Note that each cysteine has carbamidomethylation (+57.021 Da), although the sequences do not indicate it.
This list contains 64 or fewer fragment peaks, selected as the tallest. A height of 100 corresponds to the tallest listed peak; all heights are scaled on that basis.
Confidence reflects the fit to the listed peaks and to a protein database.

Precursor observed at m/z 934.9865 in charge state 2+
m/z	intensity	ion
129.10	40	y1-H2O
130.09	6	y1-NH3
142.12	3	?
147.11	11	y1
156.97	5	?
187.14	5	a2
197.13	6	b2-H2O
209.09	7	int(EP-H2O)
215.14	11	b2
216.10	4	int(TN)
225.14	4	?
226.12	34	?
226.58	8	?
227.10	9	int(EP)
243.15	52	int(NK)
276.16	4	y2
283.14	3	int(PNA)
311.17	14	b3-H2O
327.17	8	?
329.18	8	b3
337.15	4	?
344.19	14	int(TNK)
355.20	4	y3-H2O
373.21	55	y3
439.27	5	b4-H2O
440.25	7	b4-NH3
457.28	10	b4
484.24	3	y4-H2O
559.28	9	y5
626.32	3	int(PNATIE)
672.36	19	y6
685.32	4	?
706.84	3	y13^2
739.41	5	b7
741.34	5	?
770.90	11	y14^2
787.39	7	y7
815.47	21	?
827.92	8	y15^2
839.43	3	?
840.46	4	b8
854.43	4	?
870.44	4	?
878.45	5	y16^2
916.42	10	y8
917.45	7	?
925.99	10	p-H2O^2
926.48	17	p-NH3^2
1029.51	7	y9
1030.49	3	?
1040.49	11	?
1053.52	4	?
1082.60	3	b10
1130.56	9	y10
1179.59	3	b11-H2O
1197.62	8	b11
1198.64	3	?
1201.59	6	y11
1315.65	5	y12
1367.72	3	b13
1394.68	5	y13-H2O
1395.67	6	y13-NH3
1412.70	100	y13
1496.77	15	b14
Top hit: LTNKPNATIEDLGEPEK (very strong)
Modifications: none
Elemental formula: C80H133N21O30
Monoisotopic mass: 1867.9527 Da
Explained intensity: 81%
Precursor neutral mass: 1867.958 Da

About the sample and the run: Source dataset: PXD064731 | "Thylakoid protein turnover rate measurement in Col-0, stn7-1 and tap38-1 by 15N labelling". Sample source (organism): Arabidopsis thaliana. Digest: trypsin. Data were collected with HCD fragmentation on Orbitrap Exploris 240.